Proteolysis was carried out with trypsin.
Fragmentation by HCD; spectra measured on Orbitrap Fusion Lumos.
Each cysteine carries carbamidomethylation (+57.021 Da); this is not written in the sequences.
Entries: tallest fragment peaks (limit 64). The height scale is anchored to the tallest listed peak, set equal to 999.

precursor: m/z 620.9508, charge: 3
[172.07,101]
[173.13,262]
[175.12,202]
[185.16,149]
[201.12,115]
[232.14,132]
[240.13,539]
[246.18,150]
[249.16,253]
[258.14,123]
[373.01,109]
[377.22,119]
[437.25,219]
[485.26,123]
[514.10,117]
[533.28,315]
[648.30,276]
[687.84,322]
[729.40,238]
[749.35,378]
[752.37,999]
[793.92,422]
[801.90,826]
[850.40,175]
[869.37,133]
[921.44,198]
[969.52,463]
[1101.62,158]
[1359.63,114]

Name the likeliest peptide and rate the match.
1. VTGFGYDEAATTDAWTR	99%

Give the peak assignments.
y1 at 175.12, y4 at 533.28, y5 at 648.30, y6 at 749.35, y7 at 850.40, y8 at 921.44, b2 at 201.12, b3 at 258.14, b8 at 869.37, b3-H2O at 240.13, a2 at 173.13

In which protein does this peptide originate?
Dienelactone hydrolase (MSMEI_2383, I7G6M0), residues 203 to 219.

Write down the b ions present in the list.
b2, b3 and b8.